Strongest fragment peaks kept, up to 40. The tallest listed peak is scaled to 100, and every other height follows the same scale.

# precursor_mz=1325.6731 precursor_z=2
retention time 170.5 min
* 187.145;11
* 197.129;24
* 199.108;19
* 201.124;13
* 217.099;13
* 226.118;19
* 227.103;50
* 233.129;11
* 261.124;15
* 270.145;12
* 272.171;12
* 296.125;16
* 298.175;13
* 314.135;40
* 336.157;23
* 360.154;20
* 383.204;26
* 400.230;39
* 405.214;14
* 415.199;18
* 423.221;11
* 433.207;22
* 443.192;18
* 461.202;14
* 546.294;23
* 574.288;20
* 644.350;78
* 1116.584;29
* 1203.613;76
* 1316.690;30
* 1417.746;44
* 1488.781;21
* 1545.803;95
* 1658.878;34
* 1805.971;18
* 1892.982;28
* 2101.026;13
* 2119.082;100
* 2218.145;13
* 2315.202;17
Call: TAYPVPESFLGATISGGTGSIPFPQR - confident
Modified residues: none
Mass error: -4.6 ppm
Matched intensity: 89%
Cleavages seen: 14 of 25
Protein: Flagellar associated protein (CHLRE_16g654150v5, A0A2K3CT22)
Location: 564-589
Taxon: Chlamydomonas reinhardtii
Observed mass: 2649.332 Da
Order taken from the database: T1-Y3, P6-E7, G16-I21, P22-F23, P24-R26
Interpreted peaks:
197.13	internal-PV
199.11	internal-PE-CO
201.12	internal-IS
226.12	internal-PQ
227.10	internal-PE
233.13	internal-YP-CO
261.12	internal-YP
296.13	internal-PES-H2O
298.18	internal-SIP
314.14	internal-PES
336.16	b3
383.20	y3-NH3
400.23	y3
405.21	a4
415.20	b4-H2O
423.22	internal-PVPE
433.21	b4
461.20	internal-PESF
574.29	internal-PESFL
644.35	y5
1116.58	y11
1203.61	y12
1316.69	y13
1417.75	y14
1488.78	y15
1545.80	y16
1658.88	y17
1805.97	y18
1892.98	y19
2119.08	y21
2218.15	y22
2315.20	y23

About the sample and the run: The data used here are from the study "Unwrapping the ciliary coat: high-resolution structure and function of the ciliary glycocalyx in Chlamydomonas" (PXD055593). The sample is from Chlamydomonas reinhardtii. Sample details: strain: M32; genotype: wild type; material: isolated cilia. The digest was prepared with trypsin. Fragment spectra were generated by HCD and measured on Q Exactive HF.